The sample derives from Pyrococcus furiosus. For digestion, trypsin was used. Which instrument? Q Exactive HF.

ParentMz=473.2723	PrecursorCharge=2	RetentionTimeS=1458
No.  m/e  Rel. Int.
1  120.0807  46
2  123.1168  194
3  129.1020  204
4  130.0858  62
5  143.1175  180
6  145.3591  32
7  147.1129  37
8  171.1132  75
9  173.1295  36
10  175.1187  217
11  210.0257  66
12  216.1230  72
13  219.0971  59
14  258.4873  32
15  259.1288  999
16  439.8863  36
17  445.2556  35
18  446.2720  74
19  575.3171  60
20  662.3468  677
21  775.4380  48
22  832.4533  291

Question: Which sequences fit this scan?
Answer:
1. LGISETAVR [confident, 99%]

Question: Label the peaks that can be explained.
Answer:
y6	662.3468
y8	832.4533
y1	175.1187
a2	143.1175
b2	171.1132
y4	446.2720
y5	575.3171
y7	775.4380

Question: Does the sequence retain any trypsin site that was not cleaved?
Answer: No.

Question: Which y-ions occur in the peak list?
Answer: y1, y4, y5, y6, y7 and y8.